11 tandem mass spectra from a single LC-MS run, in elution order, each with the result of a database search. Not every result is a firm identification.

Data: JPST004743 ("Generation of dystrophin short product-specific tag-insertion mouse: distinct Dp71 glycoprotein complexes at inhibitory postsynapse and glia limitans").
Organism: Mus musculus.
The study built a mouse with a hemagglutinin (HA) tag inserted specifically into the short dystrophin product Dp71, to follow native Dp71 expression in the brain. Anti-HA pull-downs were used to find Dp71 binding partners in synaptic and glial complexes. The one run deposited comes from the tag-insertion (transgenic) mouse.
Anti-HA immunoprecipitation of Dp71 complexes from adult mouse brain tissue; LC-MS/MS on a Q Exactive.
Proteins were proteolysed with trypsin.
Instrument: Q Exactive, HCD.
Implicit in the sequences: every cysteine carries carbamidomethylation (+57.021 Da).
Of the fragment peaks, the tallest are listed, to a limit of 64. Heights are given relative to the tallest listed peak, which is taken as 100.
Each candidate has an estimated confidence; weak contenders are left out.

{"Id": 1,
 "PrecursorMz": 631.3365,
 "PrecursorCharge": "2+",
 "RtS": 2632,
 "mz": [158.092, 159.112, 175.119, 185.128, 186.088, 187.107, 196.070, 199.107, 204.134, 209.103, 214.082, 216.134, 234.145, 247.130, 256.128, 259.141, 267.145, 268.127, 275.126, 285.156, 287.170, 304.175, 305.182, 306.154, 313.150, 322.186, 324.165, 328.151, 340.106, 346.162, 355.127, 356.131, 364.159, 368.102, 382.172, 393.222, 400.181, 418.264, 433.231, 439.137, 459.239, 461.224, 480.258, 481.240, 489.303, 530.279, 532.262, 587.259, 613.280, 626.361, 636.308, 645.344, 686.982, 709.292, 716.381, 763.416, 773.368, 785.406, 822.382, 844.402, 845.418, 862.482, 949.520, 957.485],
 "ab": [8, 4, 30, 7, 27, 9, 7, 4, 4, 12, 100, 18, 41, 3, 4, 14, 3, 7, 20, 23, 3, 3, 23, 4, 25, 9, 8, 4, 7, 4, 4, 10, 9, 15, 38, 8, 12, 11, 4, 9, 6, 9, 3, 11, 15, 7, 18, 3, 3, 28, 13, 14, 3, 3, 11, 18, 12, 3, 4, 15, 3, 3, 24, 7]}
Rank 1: [Formyl]-NAVSVHHALASK, 90%
Identified fragments: internal VS-CO at 159.112 | internal AL at 185.128 | a(2) at 186.088 | internal VS at 187.107 | b(2)-H2O at 196.070 | internal HA at 209.103 | b(2) at 214.082 | y(2)-H2O at 216.134 | y(2) at 234.145 | internal HH-CO at 247.130 | internal HH at 275.126 | a(3) at 285.156 | y(3)-H2O at 287.170 | y(3) at 305.182 | internal SVH-H2O at 306.154 | b(3) at 313.150 | internal HAL at 322.186 | internal SVH at 324.165 | internal HHA at 346.162 | b(4)-H2O at 382.172 | internal HALA at 393.222 | b(4) at 400.181 | y(4) at 418.264 | internal SVHH at 461.224 | b(5)-H2O at 481.240 | y(5) at 489.303 | y(6) at 626.361 | b(6) at 636.308 | y(7) at 763.416 | b(7) at 773.368 | b(8) at 844.402 | y(8) at 862.482 | y(9) at 949.520 | b(9) at 957.485

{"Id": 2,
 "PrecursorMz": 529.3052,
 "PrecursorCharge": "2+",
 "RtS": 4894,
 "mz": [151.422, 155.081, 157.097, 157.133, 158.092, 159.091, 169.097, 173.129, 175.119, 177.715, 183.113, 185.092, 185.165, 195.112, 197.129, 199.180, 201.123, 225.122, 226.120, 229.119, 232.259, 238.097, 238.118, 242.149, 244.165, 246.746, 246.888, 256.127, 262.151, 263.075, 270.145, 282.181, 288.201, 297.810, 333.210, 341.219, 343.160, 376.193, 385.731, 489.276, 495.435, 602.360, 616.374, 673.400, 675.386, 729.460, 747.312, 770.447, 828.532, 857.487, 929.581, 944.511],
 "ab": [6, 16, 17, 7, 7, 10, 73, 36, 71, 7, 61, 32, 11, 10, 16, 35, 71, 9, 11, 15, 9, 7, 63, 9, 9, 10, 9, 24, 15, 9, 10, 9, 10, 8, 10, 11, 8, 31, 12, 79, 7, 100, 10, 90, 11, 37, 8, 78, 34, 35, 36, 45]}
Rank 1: LSSPALLNSR, 75%; alternatively another sequence or form, 25%
Identified fragments: internal SP-CO at 157.097 | y(1)-NH3 at 158.092 | internal PA at 169.097 | a(2) at 173.129 | y(1) at 175.119 | b(2)-H2O at 183.113 | internal SP at 185.092 | b(2) at 201.123 | internal SPA-H2O at 238.118 | internal SPA at 256.127 | y(2) at 262.151 | b(3)-H2O at 270.145 | internal PAL at 282.181 | internal LLN at 341.219 | internal SSPA at 343.160 | y(3) at 376.193 | y(7)^2 at 385.731 | y(4) at 489.276 | y(5) at 602.360 | y(6) at 673.400 | y(7) at 770.447 | y(8) at 857.487 | y(9) at 944.511

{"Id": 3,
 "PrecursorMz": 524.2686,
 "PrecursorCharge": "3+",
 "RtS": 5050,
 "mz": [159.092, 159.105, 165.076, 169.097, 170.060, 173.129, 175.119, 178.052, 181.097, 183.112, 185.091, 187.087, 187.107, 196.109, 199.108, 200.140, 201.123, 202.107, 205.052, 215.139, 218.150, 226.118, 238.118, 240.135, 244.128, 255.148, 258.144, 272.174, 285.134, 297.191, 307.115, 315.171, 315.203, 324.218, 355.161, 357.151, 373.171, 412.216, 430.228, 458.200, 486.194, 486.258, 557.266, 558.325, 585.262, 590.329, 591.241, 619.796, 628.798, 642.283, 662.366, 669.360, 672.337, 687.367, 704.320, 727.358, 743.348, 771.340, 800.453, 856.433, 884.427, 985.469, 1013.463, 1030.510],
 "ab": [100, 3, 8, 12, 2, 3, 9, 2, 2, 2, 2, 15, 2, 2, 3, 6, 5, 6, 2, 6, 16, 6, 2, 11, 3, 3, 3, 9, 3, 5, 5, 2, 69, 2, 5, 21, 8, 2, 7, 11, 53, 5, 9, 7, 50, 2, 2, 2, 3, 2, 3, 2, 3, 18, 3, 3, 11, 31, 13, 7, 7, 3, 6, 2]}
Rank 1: [Formyl]-RGDEVWIEKDPAK, 85%; alternatively another sequence or form, 15%
Identified fragments: immonium W at 159.092 | internal PA at 169.097 | y(2)-H2O at 200.140 | y(2)-NH3 at 201.123 | y(2) at 218.150 | internal EK-H2O at 240.135 | internal KD at 244.128 | internal EK at 258.144 | y(3)-H2O at 297.191 | y(3) at 315.203 | internal EKD-H2O at 355.161 | b(3) at 357.151 | internal EKD at 373.171 | y(4)-H2O at 412.216 | y(4) at 430.228 | a(4) at 458.200 | b(4) at 486.194 | internal IEKD at 486.258 | a(5) at 557.266 | y(5) at 558.325 | b(5) at 585.262 | b(10)-H2O^2 at 619.796 | b(10)^2 at 628.798 | y(6)-H2O at 669.360 | y(6) at 687.367 | a(6) at 743.348 | b(6) at 771.340 | y(7) at 800.453 | a(7) at 856.433 | b(7) at 884.427 | a(8) at 985.469 | b(8) at 1013.463

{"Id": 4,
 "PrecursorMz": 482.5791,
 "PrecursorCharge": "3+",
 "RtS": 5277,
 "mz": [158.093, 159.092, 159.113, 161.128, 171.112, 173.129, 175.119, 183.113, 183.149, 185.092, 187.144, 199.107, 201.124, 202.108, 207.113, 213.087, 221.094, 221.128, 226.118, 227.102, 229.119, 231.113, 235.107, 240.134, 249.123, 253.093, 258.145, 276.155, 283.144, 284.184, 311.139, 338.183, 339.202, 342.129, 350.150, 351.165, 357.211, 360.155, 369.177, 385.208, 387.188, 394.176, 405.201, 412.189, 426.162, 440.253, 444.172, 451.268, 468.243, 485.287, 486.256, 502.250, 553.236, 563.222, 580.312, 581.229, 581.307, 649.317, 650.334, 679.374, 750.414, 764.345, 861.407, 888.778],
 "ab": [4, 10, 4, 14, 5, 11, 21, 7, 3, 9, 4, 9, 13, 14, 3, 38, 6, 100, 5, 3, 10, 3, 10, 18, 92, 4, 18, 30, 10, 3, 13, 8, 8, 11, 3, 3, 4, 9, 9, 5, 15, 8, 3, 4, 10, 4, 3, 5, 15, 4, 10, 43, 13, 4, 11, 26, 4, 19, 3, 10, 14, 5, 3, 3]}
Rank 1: unidentified

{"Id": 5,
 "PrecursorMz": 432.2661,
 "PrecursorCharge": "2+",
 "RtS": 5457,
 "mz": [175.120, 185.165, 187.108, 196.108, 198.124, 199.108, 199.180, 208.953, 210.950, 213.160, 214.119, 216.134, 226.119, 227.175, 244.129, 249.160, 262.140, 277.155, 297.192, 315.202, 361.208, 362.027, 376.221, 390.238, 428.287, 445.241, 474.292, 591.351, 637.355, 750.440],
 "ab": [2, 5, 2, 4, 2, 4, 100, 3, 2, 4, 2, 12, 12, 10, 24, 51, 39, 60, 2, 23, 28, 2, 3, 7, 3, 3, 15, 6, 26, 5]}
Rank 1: LIYLVS[Formyl]K, 90%
Identified fragments: internal LV-CO at 185.165 | a(2) at 199.180 | internal LV at 213.160 | b(2) at 227.175 | y(2)-H2O at 244.129 | internal IY-CO at 249.160 | y(2) at 262.140 | internal IY at 277.155 | y(3) at 361.208 | internal YLV at 376.221 | b(3) at 390.238 | y(4) at 474.292 | y(5) at 637.355 | y(6) at 750.440

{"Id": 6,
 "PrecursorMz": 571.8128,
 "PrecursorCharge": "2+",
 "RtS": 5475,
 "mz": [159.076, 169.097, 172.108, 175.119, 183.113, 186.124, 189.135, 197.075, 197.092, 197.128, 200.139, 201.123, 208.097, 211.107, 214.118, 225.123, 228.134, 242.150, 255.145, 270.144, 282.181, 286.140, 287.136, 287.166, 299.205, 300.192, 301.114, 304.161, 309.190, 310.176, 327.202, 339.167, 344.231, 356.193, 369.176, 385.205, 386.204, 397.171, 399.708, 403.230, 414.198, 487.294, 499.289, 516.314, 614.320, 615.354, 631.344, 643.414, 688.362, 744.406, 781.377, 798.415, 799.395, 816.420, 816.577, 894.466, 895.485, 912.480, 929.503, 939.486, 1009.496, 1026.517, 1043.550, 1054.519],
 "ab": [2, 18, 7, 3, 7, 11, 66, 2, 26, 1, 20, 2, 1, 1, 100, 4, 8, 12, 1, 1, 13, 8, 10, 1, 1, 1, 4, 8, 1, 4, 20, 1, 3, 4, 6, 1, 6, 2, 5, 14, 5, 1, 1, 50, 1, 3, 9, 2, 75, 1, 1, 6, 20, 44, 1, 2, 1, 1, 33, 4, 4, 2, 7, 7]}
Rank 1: VNLQGDIVDR[Methyl], 70%; alternatively VNLQGDIVD[Methyl]R, 20%
Identified fragments, taking the likeliest candidate: y(1)-NH3 at 172.108 | a(2) at 186.124 | y(1) at 189.135 | b(2)-NH3 at 197.092 | internal NL-CO at 200.139 | b(2) at 214.118 | internal NL at 228.134 | internal LQ at 242.150 | internal GDI at 286.140 | y(2)-NH3 at 287.136 | a(3) at 299.205 | internal QGD at 301.114 | y(2) at 304.161 | b(3)-H2O at 309.190 | b(3)-NH3 at 310.176 | b(3) at 327.202 | internal NLQ at 356.193 | internal GDIV at 385.205 | y(3)-NH3 at 386.204 | y(7)-H2O^2 at 399.708 | y(3) at 403.230 | internal LQGD at 414.198 | y(4)-NH3 at 499.289 | y(4) at 516.314 | y(5)-NH3 at 614.320 | y(5) at 631.344 | y(6) at 688.362 | y(7)-H2O at 798.415 | y(7)-NH3 at 799.395 | y(7) at 816.420 | y(8)-NH3 at 912.480 | y(8) at 929.503 | y(9)-NH3 at 1026.517 | y(9) at 1043.550

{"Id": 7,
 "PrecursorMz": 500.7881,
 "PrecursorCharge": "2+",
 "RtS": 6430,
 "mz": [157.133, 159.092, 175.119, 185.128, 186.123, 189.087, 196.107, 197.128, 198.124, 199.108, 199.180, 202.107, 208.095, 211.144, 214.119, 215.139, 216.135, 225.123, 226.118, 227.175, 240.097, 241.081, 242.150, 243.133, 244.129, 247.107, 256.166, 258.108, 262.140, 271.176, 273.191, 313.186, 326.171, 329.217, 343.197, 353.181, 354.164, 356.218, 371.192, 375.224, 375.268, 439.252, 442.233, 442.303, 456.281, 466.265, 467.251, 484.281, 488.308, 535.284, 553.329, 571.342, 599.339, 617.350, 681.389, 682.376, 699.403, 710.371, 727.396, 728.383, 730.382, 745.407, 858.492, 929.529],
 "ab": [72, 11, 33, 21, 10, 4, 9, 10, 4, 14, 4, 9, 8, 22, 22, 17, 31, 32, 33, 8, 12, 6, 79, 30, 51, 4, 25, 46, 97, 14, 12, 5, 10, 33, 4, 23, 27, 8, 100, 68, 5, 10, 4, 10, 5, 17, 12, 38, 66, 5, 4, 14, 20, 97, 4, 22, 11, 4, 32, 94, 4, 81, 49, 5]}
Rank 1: AALQELLS[Formyl]K, 90%
Identified fragments: internal AL-CO at 157.133 | internal AL at 185.128 | internal LL-CO at 199.180 | internal EL-CO at 215.139 | internal EL-H2O at 225.123 | internal LL at 227.175 | internal QE-H2O at 240.097 | internal LQ at 242.150 | internal EL at 243.133 | y(2)-H2O at 244.129 | b(3) at 256.166 | internal QE at 258.108 | y(2) at 262.140 | internal ALQ at 313.186 | internal LQE-H2O at 353.181 | internal ELL at 356.218 | internal LQE at 371.192 | y(3) at 375.224 | y(4) at 488.308 | y(5)-H2O at 599.339 | y(5) at 617.350 | y(6)-H2O at 727.396 | y(6)-NH3 at 728.383 | y(6) at 745.407 | y(7) at 858.492 | y(8) at 929.529

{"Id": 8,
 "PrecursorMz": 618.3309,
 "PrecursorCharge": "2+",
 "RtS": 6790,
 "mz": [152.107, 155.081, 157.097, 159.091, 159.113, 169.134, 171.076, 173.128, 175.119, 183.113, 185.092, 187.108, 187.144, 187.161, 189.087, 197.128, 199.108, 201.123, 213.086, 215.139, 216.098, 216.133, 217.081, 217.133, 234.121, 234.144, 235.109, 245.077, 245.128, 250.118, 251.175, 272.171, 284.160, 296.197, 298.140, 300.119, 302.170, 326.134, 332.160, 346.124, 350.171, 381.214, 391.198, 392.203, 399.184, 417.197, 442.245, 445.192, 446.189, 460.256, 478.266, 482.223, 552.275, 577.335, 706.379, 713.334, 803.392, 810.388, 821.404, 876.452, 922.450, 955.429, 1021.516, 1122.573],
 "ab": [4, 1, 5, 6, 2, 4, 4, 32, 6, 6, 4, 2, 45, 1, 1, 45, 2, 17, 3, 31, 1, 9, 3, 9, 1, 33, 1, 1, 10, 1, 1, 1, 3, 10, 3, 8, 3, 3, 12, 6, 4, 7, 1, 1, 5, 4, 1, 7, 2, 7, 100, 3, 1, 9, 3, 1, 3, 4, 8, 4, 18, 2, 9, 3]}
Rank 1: ITVTS[Formyl]EVPFSK, 90%
Identified fragments: internal TV-CO at 173.128 | internal TV-H2O at 183.113 | a(2) at 187.144 | internal TS[Formyl]-CO at 189.087 | b(2)-H2O at 197.128 | internal TV at 201.123 | b(2) at 215.139 | y(2)-H2O at 216.133 | internal TS[Formyl] at 217.081 | internal PF-CO at 217.133 | y(2) at 234.144 | internal FS at 235.109 | internal S[Formyl]E at 245.077 | internal PF at 245.128 | internal TVT-H2O at 284.160 | b(3)-H2O at 296.197 | internal TVT at 302.170 | internal PFS at 332.160 | internal TS[Formyl]E at 346.124 | y(3) at 381.214 | internal TVTS[Formyl] at 417.197 | internal VTS[Formyl]E at 445.192 | y(4)-H2O at 460.256 | y(4) at 478.266 | y(5) at 577.335 | y(6) at 706.379 | y(7)-H2O at 803.392 | y(7) at 821.404 | y(8) at 922.450 | y(9) at 1021.516 | y(10) at 1122.573

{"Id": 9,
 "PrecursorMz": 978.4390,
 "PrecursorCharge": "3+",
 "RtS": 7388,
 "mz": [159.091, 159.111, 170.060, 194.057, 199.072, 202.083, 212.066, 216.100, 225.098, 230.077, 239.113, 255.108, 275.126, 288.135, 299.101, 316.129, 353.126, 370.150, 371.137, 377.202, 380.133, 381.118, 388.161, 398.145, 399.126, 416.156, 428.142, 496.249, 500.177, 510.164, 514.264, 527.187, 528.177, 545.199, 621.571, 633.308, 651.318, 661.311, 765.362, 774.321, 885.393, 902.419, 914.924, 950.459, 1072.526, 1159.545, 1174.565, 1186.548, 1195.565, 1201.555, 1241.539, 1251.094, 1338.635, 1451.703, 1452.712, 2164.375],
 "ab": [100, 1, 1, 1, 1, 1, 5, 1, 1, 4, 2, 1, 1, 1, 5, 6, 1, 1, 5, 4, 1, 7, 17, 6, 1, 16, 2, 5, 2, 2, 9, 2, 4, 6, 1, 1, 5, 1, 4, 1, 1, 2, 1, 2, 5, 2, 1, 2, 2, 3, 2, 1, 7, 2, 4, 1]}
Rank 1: [Formyl]-SNWEAGNTFTCSVLHEGLHNHHTEK, 80%; alternatively S[Formyl]NWEAGNTFTCSVLHEGLHNHHTEK, 5%
Identified fragments, taking the likeliest candidate: immonium W at 159.091 | a(2) at 202.083 | b(2)-H2O at 212.066 | internal NT at 216.100 | b(2) at 230.077 | internal HT at 239.113 | internal HH at 275.126 | internal WE-CO at 288.135 | internal WE at 316.129 | y(3) at 377.202 | a(3) at 388.161 | b(3)-H2O at 398.145 | b(3)-NH3 at 399.126 | b(3) at 416.156 | y(4)-H2O at 496.249 | y(4) at 514.264 | b(4)-H2O at 527.187 | b(4)-NH3 at 528.177 | b(4) at 545.199 | y(5)-H2O at 633.308 | y(5) at 651.318 | y(11)-NH3^2 at 661.311 | y(6) at 765.362 | y(7)-NH3 at 885.393 | y(7) at 902.419 | y(9) at 1072.526 | y(20)^2 at 1159.545 | y(21)-NH3^2 at 1186.548 | y(10) at 1201.555 | y(11) at 1338.635 | y(12) at 1451.703

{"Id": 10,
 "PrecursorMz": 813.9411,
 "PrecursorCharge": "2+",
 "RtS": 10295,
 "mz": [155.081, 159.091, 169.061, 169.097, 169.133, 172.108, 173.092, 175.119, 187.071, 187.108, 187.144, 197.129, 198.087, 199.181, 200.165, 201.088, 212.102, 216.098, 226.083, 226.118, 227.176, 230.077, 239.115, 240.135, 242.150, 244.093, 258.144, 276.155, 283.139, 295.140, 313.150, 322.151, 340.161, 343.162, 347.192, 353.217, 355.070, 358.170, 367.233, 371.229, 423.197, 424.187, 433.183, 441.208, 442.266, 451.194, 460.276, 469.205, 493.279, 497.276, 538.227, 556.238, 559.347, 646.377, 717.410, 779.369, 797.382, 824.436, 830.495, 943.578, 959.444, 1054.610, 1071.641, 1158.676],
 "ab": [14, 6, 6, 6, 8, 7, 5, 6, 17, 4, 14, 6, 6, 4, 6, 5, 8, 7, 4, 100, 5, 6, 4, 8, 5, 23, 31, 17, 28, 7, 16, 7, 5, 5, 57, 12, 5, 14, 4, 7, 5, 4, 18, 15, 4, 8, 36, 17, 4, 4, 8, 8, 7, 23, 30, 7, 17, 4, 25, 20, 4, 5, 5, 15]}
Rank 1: [Formyl]-SAGPQSQLLASVIAEK, 70%; alternatively S[Formyl]AGPQSQLLASVIAEK, 20%
Identified fragments, taking the likeliest candidate: internal GP at 155.081 | b(2)-H2O at 169.061 | internal SV-H2O at 169.097 | internal AE-CO at 173.092 | b(2) at 187.071 | internal SV at 187.108 | internal LL-CO at 199.181 | internal AE at 201.088 | a(3) at 216.098 | b(3)-H2O at 226.083 | internal PQ at 226.118 | internal LL at 227.176 | internal QL at 242.150 | b(3) at 244.093 | y(2)-H2O at 258.144 | y(2) at 276.155 | internal GPQ at 283.139 | internal PQS-H2O at 295.140 | internal PQS at 313.150 | y(3) at 347.192 | internal LASV at 371.229 | a(5) at 441.208 | y(4)-H2O at 442.266 | b(5)-H2O at 451.194 | y(4) at 460.276 | b(5) at 469.205 | b(6)-H2O at 538.227 | b(6) at 556.238 | y(5) at 559.347 | y(6) at 646.377 | y(7) at 717.410 | b(8)-H2O at 779.369 | b(8) at 797.382 | y(8) at 830.495 | y(9) at 943.578 | y(10)-NH3 at 1054.610 | y(10) at 1071.641 | y(11) at 1158.676

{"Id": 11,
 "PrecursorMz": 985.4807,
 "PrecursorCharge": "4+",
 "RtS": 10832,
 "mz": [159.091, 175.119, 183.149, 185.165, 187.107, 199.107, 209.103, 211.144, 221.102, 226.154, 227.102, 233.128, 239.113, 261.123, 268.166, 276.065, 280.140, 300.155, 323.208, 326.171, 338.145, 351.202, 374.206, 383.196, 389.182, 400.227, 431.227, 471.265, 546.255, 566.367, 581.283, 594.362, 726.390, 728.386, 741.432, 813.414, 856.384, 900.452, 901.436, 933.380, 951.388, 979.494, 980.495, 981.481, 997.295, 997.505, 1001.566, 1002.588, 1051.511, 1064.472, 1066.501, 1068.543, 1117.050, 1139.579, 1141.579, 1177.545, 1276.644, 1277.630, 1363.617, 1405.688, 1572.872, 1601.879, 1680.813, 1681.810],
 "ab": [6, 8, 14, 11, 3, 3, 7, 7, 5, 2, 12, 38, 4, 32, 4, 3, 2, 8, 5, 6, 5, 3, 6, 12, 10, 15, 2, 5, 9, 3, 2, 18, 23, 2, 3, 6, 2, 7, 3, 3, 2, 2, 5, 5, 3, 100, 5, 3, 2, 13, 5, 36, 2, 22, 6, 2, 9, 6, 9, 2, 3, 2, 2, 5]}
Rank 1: YPLGDGCSTLLADVLQTHNTVFQEHAAPSSPGTAPAGR via the M+3 peak, 65%; alternatively YPLGDGCSTLLADVLQ[Deamidated]THNTVFQEHAAPSSPGTAPAGR via the M+2 peak, 15%; alternatively YPLGDGCSTLLADVLQTHN[Deamidated]TVFQEHAAPSSPGTAPAGR via the M+2 peak, 15%
Identified fragments, taking the likeliest candidate: y(1) at 175.119 | internal PL-CO at 183.149 | internal HA at 209.103 | internal PL at 211.144 | internal TH-H2O at 221.102 | a(2) at 233.128 | internal TH at 239.113 | b(2) at 261.123 | internal PLG at 268.166 | internal HAA at 280.140 | internal LAD at 300.155 | internal EHA at 338.145 | b(3) at 374.206 | y(4)-NH3 at 383.196 | y(4) at 400.227 | b(4) at 431.227 | y(5) at 471.265 | b(5) at 546.255 | y(8) at 726.390 | y(9) at 813.414 | y(10) at 900.452 | b(9)-H2O at 933.380 | b(9) at 951.388 | y(11)-H2O at 979.494 | y(11)-NH3 at 980.495 | y(11) at 997.505 | y(12)-NH3 at 1051.511 | b(10) at 1064.472 | y(21)^2 at 1066.501 | y(12) at 1068.543 | y(22)^2 at 1117.050 | y(13) at 1139.579 | b(11) at 1177.545 | y(14) at 1276.644 | b(13) at 1363.617 | y(15) at 1405.688 | y(17) at 1680.813 | y(17) M+1 at 1681.810